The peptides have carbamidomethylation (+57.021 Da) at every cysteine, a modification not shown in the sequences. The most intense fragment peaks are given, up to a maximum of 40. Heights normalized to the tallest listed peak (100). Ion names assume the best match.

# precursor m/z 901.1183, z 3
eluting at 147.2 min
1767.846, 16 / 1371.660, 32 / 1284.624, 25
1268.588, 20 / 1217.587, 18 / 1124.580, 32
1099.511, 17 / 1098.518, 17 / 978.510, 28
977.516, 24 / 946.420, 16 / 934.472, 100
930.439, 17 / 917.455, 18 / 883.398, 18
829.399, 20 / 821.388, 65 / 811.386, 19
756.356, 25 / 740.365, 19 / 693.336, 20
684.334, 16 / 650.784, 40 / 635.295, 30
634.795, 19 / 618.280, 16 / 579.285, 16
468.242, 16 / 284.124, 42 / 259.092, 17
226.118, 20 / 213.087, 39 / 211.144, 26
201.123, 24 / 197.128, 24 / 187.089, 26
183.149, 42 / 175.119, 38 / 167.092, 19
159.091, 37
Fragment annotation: y9 = 977.516 | y10 +F = 1124.580 | y11 +C = 1284.624 | y12 +S = 1371.660 | y16 = 1767.846 | b4^2+ = 226.118 | b5 +Q = 579.285 | b6 +N = 693.336 | b7 +Q = 821.388 | b8 +L = 934.472 | b11 +PDA = 1217.587 | y2-NH3 = 201.123 | b8-NH3 = 917.455 | PDA internal = 284.124 | y9 iso1 = 978.510
Call: AHLEQNQLPDALSCFDEAFLALAK [probable]
Modifications: only the fixed ones; Elemental formula: C120H185N31O38S; Explained intensity: 45%; Bonds covered: 10 of 23; Neutral mass: 2700.333 Da; Cleavage: one end was not made by the enzyme; Order taken from the database: A1-E4, P9-A11, D16-K24

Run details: Species: Arabidopsis thaliana. Protease: trypsin.